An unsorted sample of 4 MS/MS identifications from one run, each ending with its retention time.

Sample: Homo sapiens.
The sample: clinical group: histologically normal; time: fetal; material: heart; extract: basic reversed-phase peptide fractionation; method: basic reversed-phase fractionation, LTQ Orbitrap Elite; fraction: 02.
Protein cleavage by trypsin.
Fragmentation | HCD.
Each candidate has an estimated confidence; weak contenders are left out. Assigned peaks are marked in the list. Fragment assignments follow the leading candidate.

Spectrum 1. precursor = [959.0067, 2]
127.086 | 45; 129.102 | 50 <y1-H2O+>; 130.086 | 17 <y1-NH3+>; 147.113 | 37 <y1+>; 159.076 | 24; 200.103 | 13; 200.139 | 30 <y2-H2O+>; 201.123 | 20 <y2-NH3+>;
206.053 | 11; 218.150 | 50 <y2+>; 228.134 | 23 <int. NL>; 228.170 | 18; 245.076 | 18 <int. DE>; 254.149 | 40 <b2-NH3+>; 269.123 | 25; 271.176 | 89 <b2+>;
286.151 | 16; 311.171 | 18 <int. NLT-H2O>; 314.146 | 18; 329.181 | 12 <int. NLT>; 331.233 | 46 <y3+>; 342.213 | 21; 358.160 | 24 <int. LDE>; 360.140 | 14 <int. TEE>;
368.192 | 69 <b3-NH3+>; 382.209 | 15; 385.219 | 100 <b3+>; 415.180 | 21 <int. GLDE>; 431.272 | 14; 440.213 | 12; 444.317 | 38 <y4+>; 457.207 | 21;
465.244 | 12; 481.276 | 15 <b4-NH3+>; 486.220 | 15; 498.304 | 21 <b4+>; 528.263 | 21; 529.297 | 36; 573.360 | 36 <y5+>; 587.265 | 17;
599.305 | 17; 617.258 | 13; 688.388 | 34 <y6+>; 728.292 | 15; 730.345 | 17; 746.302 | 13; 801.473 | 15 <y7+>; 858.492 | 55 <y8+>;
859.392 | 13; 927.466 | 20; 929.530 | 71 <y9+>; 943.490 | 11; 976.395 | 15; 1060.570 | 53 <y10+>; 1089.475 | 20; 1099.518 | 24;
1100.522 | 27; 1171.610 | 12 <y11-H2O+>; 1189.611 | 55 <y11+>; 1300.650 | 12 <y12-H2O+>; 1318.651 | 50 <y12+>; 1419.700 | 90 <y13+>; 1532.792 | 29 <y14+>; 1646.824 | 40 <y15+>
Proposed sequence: (carb)-VKNLTEEMAGLDEIIAK, 0.99
tR = 62.7 min

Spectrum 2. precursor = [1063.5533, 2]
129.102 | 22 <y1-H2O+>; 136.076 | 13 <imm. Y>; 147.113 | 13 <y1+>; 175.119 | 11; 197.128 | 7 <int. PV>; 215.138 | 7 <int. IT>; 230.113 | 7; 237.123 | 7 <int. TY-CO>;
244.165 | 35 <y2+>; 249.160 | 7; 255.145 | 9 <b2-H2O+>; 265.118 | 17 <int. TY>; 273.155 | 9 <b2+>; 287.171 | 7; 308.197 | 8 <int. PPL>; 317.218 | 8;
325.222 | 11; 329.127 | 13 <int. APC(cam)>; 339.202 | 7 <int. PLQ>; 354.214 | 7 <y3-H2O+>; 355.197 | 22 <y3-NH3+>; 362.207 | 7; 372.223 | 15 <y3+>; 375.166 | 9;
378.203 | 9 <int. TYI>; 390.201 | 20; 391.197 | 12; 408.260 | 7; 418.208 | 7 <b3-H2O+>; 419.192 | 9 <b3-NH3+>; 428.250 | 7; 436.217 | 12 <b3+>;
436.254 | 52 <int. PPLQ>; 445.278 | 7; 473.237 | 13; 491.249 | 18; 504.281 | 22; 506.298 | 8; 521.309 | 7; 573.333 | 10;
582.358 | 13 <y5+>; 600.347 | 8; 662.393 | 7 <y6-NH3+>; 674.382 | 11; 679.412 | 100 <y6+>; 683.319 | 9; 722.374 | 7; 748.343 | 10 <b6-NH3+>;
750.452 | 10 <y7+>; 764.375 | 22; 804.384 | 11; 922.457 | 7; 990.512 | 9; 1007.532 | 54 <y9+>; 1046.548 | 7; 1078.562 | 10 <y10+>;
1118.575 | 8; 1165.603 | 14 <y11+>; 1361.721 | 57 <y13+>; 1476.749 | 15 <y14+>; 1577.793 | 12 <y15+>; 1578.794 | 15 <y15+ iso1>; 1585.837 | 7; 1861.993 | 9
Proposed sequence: (carb)-KTYITDPVSAPC(cam)APPLQPK, 0.95; K(carb)TYITDPVSAPC(cam)APPLQPK, 0.05
The peaks do not settle the modification site.
tR = 42.7 min

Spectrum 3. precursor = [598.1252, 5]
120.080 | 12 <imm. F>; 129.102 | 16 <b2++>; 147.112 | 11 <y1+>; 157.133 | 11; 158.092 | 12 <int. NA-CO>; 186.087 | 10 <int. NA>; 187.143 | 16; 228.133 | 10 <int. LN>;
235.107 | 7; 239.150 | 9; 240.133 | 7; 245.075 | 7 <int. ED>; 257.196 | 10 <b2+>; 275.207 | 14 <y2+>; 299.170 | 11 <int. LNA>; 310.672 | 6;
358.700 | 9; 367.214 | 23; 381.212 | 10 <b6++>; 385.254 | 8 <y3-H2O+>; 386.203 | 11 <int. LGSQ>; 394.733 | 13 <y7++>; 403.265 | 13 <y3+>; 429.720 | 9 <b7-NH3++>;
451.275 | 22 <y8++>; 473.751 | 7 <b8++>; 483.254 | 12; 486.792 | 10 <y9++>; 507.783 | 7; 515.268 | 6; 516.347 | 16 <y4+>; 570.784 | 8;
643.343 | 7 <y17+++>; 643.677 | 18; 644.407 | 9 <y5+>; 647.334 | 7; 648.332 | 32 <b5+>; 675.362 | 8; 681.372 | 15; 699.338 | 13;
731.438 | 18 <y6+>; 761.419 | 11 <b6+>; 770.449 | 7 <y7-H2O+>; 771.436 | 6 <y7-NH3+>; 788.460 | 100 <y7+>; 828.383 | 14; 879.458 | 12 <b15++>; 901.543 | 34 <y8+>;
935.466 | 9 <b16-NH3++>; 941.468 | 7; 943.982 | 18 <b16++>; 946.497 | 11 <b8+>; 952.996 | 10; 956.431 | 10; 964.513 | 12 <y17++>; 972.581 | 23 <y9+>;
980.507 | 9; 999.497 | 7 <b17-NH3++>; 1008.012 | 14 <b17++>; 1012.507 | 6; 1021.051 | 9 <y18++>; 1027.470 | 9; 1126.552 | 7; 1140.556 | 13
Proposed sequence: KKDFELNALNARIEDEQALGSQLQKK, 0.99
tR = 40.0 min

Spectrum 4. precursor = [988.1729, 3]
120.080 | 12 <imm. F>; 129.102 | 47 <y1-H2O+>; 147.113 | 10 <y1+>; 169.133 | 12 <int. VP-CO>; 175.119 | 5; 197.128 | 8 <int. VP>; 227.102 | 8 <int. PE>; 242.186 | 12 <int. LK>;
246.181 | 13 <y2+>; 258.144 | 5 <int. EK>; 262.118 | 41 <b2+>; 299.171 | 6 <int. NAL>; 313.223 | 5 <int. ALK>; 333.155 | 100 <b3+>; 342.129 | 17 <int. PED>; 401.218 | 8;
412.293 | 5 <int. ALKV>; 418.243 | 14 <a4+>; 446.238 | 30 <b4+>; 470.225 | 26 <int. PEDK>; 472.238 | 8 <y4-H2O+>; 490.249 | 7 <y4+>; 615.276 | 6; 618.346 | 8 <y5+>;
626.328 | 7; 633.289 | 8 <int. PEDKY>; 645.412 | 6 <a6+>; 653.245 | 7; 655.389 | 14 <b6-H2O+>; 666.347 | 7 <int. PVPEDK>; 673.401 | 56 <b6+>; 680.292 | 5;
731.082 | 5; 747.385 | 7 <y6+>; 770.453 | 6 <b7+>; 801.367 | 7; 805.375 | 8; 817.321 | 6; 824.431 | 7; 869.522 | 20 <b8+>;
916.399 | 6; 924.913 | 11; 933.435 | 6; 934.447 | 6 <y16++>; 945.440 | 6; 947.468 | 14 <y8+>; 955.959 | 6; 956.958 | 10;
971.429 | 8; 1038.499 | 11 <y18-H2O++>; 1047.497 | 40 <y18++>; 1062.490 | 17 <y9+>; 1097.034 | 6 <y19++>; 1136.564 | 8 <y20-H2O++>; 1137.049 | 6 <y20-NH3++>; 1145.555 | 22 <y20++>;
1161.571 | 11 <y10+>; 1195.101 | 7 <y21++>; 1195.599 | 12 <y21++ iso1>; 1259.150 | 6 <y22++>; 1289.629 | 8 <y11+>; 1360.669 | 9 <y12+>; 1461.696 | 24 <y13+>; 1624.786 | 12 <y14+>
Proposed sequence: FNALKVPVPEDKYTAQVDAEEKEDVK, 0.99
tR = 39.0 min